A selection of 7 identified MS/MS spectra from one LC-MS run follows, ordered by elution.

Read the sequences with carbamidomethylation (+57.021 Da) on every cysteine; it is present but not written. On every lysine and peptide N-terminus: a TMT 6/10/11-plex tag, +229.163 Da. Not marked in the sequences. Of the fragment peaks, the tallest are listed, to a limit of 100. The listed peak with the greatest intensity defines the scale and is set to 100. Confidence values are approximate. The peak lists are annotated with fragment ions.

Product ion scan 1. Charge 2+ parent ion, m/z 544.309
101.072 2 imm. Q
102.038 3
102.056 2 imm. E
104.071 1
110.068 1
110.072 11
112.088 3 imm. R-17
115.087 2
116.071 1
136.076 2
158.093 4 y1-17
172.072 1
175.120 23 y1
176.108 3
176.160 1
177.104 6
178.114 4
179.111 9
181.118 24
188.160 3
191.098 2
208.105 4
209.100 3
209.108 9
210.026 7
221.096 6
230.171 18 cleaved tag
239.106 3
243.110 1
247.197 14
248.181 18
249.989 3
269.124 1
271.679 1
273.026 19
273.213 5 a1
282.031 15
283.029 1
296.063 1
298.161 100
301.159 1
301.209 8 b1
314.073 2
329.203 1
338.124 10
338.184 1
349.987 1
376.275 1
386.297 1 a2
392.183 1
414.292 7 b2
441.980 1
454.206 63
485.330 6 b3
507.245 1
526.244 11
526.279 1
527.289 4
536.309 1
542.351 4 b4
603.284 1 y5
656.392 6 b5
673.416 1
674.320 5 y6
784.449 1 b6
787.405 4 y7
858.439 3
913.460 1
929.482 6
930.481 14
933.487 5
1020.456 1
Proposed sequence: ALAGNQER
Estimated probability: 90%
Explained intensity: 19% | Bond coverage: 7 of 7 | Protein: Alpha-2-macroglobulin (A2M, Q7SIH1) | Taxon: Bos taurus

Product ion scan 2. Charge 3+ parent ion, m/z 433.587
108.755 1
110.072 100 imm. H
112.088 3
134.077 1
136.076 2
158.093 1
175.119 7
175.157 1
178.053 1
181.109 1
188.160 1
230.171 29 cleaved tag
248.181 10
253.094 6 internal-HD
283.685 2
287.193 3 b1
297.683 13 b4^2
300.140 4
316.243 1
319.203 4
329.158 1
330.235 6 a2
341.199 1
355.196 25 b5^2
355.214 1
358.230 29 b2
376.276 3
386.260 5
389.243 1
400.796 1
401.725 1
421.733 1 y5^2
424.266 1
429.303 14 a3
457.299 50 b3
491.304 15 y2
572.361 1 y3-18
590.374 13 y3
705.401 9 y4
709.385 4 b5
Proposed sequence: GAVHDVKD
Estimated probability: 99%
Explained intensity: 85% | Bond coverage: 6 of 7 | Protein: Dermcidin (DCD, P81605) | Taxon: Homo sapiens

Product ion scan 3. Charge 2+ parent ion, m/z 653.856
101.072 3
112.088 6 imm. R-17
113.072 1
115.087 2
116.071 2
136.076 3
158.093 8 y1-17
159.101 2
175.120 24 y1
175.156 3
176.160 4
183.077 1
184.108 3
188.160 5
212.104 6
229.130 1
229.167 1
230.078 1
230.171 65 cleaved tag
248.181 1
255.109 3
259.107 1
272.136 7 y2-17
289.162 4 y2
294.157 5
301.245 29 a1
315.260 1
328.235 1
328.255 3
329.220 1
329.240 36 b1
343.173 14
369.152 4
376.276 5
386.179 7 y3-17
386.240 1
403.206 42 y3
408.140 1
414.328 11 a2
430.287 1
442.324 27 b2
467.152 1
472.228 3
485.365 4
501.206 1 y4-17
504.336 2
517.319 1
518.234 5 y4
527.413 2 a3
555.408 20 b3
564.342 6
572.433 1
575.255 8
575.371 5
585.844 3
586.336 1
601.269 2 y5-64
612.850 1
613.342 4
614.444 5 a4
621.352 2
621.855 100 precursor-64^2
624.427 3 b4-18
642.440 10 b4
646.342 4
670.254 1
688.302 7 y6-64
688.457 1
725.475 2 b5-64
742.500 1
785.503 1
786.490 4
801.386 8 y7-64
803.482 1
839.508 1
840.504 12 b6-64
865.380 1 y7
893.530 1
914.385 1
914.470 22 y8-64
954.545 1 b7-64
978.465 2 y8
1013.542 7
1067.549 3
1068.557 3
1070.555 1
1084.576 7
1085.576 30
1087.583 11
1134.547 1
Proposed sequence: VILSM(+15.99)DNNR
Estimated probability: 99%
Explained intensity: 70% | Bond coverage: 8 of 8

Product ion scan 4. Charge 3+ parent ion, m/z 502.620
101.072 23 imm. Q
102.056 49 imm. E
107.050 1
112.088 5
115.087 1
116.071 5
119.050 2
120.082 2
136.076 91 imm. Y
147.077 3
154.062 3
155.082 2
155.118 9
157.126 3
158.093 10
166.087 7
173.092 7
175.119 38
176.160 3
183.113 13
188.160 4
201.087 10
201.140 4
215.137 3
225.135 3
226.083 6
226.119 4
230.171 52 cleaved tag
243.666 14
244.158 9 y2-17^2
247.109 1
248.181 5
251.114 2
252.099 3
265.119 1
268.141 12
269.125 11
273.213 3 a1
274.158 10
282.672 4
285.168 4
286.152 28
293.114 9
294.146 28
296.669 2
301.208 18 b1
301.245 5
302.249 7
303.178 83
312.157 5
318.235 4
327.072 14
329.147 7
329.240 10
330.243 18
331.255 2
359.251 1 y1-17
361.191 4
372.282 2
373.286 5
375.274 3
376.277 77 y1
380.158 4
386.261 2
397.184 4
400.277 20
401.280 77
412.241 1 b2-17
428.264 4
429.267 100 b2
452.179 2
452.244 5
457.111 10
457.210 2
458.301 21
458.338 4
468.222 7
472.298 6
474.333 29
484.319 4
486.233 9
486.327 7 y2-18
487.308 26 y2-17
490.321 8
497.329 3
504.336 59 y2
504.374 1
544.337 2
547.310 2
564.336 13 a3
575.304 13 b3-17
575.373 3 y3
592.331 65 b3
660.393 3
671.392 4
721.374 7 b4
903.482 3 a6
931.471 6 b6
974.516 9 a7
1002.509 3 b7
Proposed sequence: AQYED(-18.01)IAQK
Estimated probability: 90%
Explained intensity: 48% | Bond coverage: 7 of 8

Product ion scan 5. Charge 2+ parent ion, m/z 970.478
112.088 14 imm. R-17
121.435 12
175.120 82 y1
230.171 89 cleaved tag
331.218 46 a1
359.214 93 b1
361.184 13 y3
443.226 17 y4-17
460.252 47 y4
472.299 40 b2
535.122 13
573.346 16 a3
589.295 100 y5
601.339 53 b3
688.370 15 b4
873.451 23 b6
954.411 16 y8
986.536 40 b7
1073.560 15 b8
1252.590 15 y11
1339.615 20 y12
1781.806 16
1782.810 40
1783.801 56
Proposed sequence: ELESGQISYDEVGER
Estimated probability: 99%
Explained intensity: 85% | Bond coverage: 11 of 14 | Protein: Desmoplakin (Dsp, E9Q557) | Taxon: Mus musculus

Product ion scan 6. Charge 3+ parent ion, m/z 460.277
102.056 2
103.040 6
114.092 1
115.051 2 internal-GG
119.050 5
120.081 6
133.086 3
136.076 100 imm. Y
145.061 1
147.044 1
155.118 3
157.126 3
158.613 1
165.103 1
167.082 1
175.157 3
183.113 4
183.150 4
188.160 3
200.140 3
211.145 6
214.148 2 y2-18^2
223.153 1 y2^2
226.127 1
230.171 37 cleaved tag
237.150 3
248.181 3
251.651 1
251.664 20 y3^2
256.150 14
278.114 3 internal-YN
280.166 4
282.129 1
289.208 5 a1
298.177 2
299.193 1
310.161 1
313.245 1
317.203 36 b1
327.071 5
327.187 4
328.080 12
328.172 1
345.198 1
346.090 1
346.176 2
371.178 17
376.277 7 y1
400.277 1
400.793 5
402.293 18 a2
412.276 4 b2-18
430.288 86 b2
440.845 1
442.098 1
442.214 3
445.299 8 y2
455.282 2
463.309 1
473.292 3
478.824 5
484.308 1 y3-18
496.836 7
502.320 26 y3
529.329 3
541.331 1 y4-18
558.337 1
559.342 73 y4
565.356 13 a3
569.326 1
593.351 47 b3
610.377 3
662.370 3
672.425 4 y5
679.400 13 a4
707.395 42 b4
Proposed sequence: SLYNLGGS(-18.01)K
Estimated probability: 90%
Explained intensity: 76% | Bond coverage: 8 of 8 | Protein: Keratin, type II cytoskeletal 5 (KRT5, P13647) | Taxon: Homo sapiens

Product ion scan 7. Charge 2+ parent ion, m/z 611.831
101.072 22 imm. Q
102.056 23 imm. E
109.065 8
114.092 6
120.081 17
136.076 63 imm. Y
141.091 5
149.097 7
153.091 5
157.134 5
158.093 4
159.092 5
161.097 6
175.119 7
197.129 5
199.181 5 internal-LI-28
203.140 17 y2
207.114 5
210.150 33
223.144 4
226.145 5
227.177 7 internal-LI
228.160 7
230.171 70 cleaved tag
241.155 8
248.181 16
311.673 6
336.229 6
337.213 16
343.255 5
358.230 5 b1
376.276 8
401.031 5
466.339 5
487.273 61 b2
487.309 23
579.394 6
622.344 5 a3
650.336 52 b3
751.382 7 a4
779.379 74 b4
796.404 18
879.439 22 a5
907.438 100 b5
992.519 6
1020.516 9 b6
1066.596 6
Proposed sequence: QEYEQLIA
Estimated probability: 98%
Explained intensity: 67% | Bond coverage: 6 of 7 | Protein: Keratin, type I cytoskeletal 9 (KRT9, P35527) | Taxon: Homo sapiens

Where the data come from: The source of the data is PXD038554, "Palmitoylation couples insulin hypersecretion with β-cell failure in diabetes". Taxon: Mus musculus. Protease used: trypsin. The instrument used was Q Exactive HF.